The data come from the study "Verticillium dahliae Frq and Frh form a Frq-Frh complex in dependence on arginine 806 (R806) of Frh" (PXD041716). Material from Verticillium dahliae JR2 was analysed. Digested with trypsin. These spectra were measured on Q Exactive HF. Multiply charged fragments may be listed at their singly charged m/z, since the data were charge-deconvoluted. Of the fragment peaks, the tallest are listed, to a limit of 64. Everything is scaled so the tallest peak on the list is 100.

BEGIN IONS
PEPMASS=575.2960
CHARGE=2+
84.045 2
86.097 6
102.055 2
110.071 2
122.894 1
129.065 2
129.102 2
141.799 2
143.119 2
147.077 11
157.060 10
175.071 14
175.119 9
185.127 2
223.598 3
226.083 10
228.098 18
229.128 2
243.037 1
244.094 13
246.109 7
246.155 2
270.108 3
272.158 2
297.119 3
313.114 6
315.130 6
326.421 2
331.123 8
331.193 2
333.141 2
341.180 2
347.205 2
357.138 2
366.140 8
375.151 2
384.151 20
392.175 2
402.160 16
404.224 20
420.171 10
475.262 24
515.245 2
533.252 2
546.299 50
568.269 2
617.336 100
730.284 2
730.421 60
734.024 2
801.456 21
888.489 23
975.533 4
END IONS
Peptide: SSSSAIAAAGTAR [99%]
Elemental formula: C45H80N16O19
Error: -1.0 ppm
Backbone bonds with an ion: 11 of 12
Stretches of unproven order: none
Peaks accounted for: 86.097 is imm(L/I) | 129.065 is internal AG | 147.077 is a2 | 157.060 is b2-18 | 175.071 is b2 | 175.119 is y1 | 185.127 is internal AI | 228.098 is internal SSA-18 | 229.128 is y2-17 | 244.094 is b3-18 | 246.109 is internal SSA | 246.155 is y2 | 272.158 is internal SAI | 331.123 is b4-18 | 333.141 is internal SSSA | 347.205 is y3 | 392.175 is a5 | 402.160 is b5-18 | 404.224 is y4 | 420.171 is b5 | 475.262 is y5 | 515.245 is b6-18 | 533.252 is b6 | 546.299 is y6 | 617.336 is y7 | 730.421 is y8 | 801.456 is y9 | 888.489 is y10